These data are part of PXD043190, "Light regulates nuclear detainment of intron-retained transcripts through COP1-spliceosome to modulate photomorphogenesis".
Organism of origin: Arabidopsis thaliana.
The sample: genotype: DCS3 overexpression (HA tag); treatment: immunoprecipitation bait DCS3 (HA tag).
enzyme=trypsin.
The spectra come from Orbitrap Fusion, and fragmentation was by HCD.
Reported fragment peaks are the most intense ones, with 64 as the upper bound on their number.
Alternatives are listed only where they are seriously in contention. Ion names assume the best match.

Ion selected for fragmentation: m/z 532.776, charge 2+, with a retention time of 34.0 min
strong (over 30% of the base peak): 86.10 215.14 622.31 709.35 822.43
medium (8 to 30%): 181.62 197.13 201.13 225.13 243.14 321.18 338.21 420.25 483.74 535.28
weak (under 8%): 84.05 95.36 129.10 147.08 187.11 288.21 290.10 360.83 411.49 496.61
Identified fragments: 709.35 y7, 86.10 immonium L/I, 215.14 a2, 822.43 y8, 622.31 y6, 243.14 b2, 321.18 y3, 420.25 y4, 225.13 b2-H2O, 201.13 int. LS, 535.28 y5, 338.21 b3-H2O, 129.10 y1-H2O, 290.10 int. SSD, 84.05 immonium E-H2O
Possible sequences: {"ELLSSDVSSK": "99%"}
PTMs: none
Molecular formula: C44H77N11O19
Cleavages seen: 6 of 9
Order not fixed by the main ion series: E1-L2, S8-K10